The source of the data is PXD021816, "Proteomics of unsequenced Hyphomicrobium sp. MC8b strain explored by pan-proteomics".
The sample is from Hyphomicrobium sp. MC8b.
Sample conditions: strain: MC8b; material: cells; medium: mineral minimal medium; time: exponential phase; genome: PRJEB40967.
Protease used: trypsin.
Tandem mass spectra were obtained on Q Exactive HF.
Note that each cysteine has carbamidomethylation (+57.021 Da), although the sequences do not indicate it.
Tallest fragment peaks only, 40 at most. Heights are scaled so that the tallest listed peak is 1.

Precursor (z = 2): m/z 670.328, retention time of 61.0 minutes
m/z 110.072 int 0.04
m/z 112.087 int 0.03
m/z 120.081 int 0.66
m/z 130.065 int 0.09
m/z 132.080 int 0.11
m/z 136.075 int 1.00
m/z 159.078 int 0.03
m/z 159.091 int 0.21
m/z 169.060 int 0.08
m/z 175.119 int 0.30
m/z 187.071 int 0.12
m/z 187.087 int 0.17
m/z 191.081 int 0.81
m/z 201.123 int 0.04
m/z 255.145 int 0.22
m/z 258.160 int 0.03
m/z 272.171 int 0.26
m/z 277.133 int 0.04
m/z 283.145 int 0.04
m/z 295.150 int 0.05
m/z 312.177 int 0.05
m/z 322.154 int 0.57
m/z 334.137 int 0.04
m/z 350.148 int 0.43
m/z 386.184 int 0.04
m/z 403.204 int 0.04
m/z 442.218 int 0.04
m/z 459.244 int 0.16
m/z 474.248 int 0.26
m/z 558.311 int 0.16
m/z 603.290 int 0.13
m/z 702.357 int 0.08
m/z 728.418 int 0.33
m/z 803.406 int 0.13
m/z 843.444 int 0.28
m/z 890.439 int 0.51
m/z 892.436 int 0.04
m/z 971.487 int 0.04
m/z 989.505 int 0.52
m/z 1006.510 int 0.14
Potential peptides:
#1 EGFYDGIVFHR	0.98
Mods: none
Elemental formula: C63H86N16O17
Theoretical neutral mass: 1338.6357 Da
Intensity explained: 42%
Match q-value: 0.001
Precursor neutral mass: 1338.641 Da
Fragment annotation: 136.075 [Imm-Y] | 120.081 [Imm-F] | 728.418 [y6] | 175.119 [y1] | 843.444 [y7] | 558.311 [y4] | 459.244 [y3] | 1006.510 [y8] | 187.071 [b2] | 169.060 [b2-H2O] | 312.177 [y2] | 295.150 [y2-NH3] | 110.072 [Imm-H] | 442.218 [y3-NH3] | 334.137 [b3] | 112.087 [Imm-R-NH3] | 159.078 [a2]
Likely interfering peptide: YWVSTVEAMPR [z=2] - 272.171 [y2] | 350.148 [b2] | 474.248 [y4] | 603.290 [y5] | 702.357 [y6] | 803.406 [y7] | 890.439 [y8] | 989.505 [y9]